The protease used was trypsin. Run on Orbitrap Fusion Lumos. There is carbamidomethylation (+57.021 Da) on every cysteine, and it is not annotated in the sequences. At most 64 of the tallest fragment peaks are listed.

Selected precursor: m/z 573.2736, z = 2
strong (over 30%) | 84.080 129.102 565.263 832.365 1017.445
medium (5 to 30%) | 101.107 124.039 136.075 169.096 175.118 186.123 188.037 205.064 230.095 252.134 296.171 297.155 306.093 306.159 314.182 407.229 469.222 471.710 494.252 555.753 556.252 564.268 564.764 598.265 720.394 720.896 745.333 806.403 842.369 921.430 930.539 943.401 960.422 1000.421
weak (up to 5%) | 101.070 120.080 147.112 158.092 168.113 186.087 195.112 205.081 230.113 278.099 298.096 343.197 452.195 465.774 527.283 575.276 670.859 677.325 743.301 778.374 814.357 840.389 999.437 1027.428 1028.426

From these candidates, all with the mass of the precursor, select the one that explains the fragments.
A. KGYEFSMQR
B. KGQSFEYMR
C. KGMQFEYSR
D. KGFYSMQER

B
Count the b and y ions that match: 4 for A, 12 for B, 4 for C and 4 for D.

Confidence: almost certain, 99%
Assigned peaks: 175.12 (y1+), 306.16 (y2+), 469.22 (y3+), 598.27 (y4+), 745.33 (y5+), 832.37 (y6+), 960.42 (y7+), 1017.45 (y8+), 186.12 (b2+), 314.18 (b3+), 677.33 (b6+), 840.39 (b7+), 158.09 (y1-NH3+), 452.20 (y3-NH3+), 814.36 (y6-H2O+), 943.40 (y7-NH3+), 471.71 (y7-H2O++), 999.44 (y8-H2O+), 1000.42 (y8-NH3+), 168.11 (b2-H2O+), 169.10 (b2-NH3+), 296.17 (b3-H2O+), 297.16 (b3-NH3+), 101.11 (a1+), 564.27 (precursor-H2O++), 564.76 (precursor-NH3++), 186.09 (internal GQ), 84.08 (immonium K-NH3), 101.07 (immonium Q), 120.08 (immonium F), 136.08 (immonium Y), 565.26 (precursor-NH3++ M+1)